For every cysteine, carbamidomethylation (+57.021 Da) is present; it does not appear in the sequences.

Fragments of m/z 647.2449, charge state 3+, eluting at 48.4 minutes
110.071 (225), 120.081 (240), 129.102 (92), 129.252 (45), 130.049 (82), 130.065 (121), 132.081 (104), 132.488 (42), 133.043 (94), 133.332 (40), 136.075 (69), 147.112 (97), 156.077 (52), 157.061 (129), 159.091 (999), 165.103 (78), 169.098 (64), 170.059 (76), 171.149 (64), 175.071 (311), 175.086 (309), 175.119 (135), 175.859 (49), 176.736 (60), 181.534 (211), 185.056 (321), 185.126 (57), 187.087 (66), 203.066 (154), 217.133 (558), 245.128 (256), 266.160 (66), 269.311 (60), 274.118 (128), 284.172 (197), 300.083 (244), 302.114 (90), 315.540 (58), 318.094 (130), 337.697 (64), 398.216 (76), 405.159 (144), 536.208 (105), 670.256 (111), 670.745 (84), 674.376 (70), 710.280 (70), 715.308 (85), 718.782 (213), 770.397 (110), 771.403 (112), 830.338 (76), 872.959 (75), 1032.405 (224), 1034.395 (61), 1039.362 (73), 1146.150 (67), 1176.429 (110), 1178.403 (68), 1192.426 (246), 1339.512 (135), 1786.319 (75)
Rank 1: DSDWPFCSDDDW(+15.99)NHK
Match confidence: favoured
Observed mass: 1938.713 Da
Explained peaks:
110.071 225 imm. H
120.081 240 imm. F
129.102 92 y1-18
129.252 45 ?
130.049 82 ?
130.065 121 ?
132.081 104 ?
132.488 42 ?
133.043 94 imm. C(cam)
133.332 40 ?
136.075 69 ?
147.112 97 y1
156.077 52 ?
157.061 129 ?
159.091 999 imm. W
165.103 78 ?
169.098 64 ?
170.059 76 ?
171.149 64 ?
175.071 311 a2
175.086 309 ?
175.119 135 ?
175.859 49 ?
176.736 60 ?
181.534 211 ?
185.056 321 b2-18
185.126 57 ?
187.087 66 ?
203.066 154 b2
217.133 558 int. PF-28
245.128 256 int. PF
266.160 66 y2-18
269.311 60 ?
274.118 128 int. DW-28
284.172 197 y2
300.083 244 b3-18
302.114 90 int. DW
315.540 58 ?
318.094 130 b3
337.697 64 ?
398.216 76 y3
405.159 144 int. PFC
536.208 105 ?
670.256 111 y10(2+)
670.745 84 ?
674.376 70 ?
710.280 70 ?
715.308 85 ?
718.782 213 y11(2+)
770.397 110 ?
771.403 112 ?
830.338 76 y6
872.959 75 ?
1032.405 224 y8
1034.395 61 ?
1039.362 73 ?
1146.150 67 ?
1176.429 110 ?
1178.403 68 ?
1192.426 246 y9
1339.512 135 y10
1786.319 75 ?

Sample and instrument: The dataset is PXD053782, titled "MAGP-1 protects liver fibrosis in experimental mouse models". The biological source of the sample is Mus musculus. Conditions of this sample: material: liver extracellular matrix scaffold; genotype: wild type (Mfap2+/+ littermate); treatment: carbon tetrachloride (CCl4) injection; time: 8 weeks of CCl4; extract: decellularized insoluble matrix, in-solution digest. enzyme=trypsin. Spectra from LTQ Orbitrap Elite, fragmentation method HCD.